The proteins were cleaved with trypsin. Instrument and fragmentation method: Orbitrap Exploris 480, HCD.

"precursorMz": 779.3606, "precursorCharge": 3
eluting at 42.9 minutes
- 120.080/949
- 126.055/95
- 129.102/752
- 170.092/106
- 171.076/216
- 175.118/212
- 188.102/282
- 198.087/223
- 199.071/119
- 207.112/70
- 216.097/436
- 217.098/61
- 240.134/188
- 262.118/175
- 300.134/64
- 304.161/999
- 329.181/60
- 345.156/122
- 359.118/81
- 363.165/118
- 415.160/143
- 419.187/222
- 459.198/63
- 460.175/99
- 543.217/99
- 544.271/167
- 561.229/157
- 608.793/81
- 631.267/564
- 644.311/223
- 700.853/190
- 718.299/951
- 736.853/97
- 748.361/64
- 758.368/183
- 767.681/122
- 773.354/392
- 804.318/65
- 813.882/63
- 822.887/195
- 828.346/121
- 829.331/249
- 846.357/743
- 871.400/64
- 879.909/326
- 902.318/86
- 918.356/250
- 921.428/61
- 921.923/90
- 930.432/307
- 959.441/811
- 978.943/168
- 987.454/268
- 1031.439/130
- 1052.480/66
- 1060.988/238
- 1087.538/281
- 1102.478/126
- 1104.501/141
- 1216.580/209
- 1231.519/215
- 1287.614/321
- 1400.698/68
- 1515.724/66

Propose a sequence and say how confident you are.
QSFNTNEDIAEKLQSPDDER (99%)

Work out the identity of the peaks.
y2+ 304.16; y6+ 718.30; imm F 120.08; y8+ 959.44; y7+ 846.36; y5+ 631.27; b2+ 216.10; prec-H2O+++ 773.35; y15++ 879.91; y11+ 1287.61; y16++ 930.43; a2+ 188.10; y9+ 1087.54; y17++ 987.45; b8-H2O+ 918.36; y7-NH3+ 829.33; y18++ 1060.99; b2-H2O+ 198.09; y11++ 644.31; y3+ 419.19; b11-H2O+ 1231.52; y1+ 175.12; y10+ 1216.58; y14++ 822.89; y12++ 700.85; y13++ 758.37; internal-FN 262.12; y17-NH3++ 978.94; y9++ 544.27; b5-NH3+ 561.23; y19++ 1104.50; b9-H2O+ 1031.44; b10-H2O+ 1102.48; b3-H2O+ 345.16; y7-H2O+ 828.35; b2-NH3+ 199.07; b3+ 363.17; b13-H2O++ 736.85; y16-NH3++ 921.92; y10++ 608.79; internal-NED 359.12; y12+ 1400.70; y18-NH3++ 1052.48; y13+ 1515.72; b7-NH3+ 804.32; y15-NH3++ 871.40; b4-H2O+ 459.20; y14-H2O++ 813.88; y16-H2O++ 921.43; internal-AEK 329.18